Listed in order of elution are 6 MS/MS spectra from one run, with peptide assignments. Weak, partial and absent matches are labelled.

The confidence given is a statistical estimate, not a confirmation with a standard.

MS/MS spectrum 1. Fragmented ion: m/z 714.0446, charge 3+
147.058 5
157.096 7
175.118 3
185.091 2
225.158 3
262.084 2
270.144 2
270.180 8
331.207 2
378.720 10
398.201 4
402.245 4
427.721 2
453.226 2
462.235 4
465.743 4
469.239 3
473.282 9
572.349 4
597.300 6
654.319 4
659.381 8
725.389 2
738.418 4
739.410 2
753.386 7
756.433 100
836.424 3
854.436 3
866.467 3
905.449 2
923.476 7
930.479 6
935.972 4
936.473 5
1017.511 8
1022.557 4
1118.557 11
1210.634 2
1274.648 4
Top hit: no reliable match
Precursor neutral mass: 2139.112 Da

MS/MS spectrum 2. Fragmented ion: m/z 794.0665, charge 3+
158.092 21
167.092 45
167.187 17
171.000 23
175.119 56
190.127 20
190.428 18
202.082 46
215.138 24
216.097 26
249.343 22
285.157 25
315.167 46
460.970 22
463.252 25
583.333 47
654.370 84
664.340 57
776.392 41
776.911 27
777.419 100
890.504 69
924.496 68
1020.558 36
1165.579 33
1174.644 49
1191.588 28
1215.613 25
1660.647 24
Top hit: H(+57.02)LEVQLLC(+57.02)DQYGNVAALHSR, probability 25%; alternatively (+57.02)-HLEVQLLC(+57.02)DQYGNVAALHSR, probability 5%; alternatively HLE(+57.02)VQLLC(+57.02)DQYGNVAALHSR, probability 5%
Positional isomers that this scan does not fully resolve.
Precursor neutral mass: 2379.178 Da
Annotation (first sequence): 777.419 is b6, 654.370 is y6, 890.504 is b7, 924.496 is y9, 664.340 is b5, 175.119 is y1, 583.333 is y5, 167.092 is a1, 1165.579 is b9, 1215.613 is y11, 285.157 is int NVA, 158.092 is y1-NH3

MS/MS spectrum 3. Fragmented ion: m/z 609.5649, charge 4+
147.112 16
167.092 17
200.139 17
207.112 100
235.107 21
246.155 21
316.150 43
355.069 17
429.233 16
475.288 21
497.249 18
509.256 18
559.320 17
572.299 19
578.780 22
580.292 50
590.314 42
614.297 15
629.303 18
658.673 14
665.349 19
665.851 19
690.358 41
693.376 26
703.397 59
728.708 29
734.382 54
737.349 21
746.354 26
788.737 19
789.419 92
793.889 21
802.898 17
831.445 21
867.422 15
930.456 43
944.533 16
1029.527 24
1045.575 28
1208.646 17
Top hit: AYNIH(+57.02)TYAVHYTLQLDNTIK, probability 35%; alternatively AYNIHTYAVH(+57.02)YTLQLDNTIK, probability 30%
Positional isomers that this scan does not fully resolve.
Precursor neutral mass: 2434.230 Da
Annotation (first sequence): 207.112 is a2, 703.397 is y6, 734.382 is y18+++, 590.314 is y5, 746.354 is b12++, 737.349 is b12-H2O++, 235.107 is b2, 475.288 is y4, 793.889 is b13-H2O++, 572.299 is y5-H2O, 788.737 is y19+++, 1208.646 is y10, 802.898 is b13++, 944.533 is y8, 147.112 is y1, 614.297 is b10++, 658.673 is y16+++

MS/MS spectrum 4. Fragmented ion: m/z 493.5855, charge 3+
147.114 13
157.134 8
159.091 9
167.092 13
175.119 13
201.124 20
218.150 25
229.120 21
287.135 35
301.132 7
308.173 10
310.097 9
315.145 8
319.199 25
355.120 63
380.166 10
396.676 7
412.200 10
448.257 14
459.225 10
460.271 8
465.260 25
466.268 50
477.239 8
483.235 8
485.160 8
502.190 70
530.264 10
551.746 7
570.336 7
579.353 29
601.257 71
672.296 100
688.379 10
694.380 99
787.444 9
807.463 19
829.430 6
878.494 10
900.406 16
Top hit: (+57.02)-C(+57.02)HFVAIDIFTAK, probability 60%; alternatively C(+57.02)H(+57.02)FVAIDIFTAK, probability 15%
Positional isomers that this scan does not fully resolve.
Precursor neutral mass: 1477.735 Da
Annotation (first sequence): 672.296 is b5, 694.380 is y6, 601.257 is b4, 502.190 is b3, 355.120 is b2, 466.268 is y4, 579.353 is y5, 218.150 is y2, 319.199 is y3, 229.120 is int ID, 201.124 is y2-NH3, 807.463 is y7, 900.406 is b7, 448.257 is y4-H2O, 147.114 is y1, 878.494 is y8, 477.239 is int DIFT, 301.132 is b4++

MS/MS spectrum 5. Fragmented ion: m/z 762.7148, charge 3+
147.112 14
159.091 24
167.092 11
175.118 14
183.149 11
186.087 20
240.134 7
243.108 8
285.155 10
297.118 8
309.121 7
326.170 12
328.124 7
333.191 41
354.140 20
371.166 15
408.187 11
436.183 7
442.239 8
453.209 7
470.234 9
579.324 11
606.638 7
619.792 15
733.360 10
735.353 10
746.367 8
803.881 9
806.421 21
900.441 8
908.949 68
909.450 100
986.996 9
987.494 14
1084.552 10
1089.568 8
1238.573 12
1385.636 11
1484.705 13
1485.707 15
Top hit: ANQGVPIDVNH(+57.02)GFSVDFVWK, probability 65%; alternatively ANQGVPIDVNHGFSVD(+57.02)FVWK, probability 5%
Positional isomers that this scan does not fully resolve.
Precursor neutral mass: 2285.123 Da
Annotation (first sequence): 909.450 is y15++ 13C, 908.949 is y15++, 333.191 is y2, 159.091 is imm W, 354.140 is b4-NH3, 186.087 is b2, 371.166 is b4, 147.112 is y1, 987.494 is y17++ 13C, 326.170 is int PID, 579.324 is y4, 285.155 is int QGV, 733.360 is int PIDVNH(+57.02), 1084.552 is y9, 803.881 is y13++, 470.234 is b5, 986.996 is y17++, 900.441 is y15-NH3++, 297.118 is b3-NH3, 243.108 is int NQ, 442.239 is a5, 746.367 is y12++, 453.209 is b5-NH3

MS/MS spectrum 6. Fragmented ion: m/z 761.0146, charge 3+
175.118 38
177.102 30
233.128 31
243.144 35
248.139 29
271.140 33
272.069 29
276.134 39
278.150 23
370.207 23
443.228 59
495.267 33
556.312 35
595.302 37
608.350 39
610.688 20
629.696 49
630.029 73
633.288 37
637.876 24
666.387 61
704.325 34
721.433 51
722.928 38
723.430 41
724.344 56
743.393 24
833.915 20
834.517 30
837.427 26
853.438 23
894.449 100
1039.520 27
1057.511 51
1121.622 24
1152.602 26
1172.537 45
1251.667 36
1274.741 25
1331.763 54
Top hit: (+57.02)-FALEDAAGNYDYGLEC(+57.02)LFR, probability 65%
Precursor neutral mass: 2280.022 Da
Annotation: 894.449 is y7, 724.344 is y5, 1057.511 is y8, 1172.537 is y9, 276.134 is b2, 175.118 is y1, 595.302 is y4, 633.288 is b5, 704.325 is b6, 177.102 is a1, 248.139 is a2, 837.427 is y6

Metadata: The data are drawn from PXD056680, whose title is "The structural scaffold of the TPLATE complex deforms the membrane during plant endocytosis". Species: Arabidopsis thaliana. Purified TPLATE complex crosslinked with DSSO in solution, reduced, alkylated, Trypsin/LysC digested; nanoLC on 50 cm μPAC C18 column, Orbitrap Fusion Lumos data-dependent acquisition with stepped HCD. Cleavage enzyme: trypsin.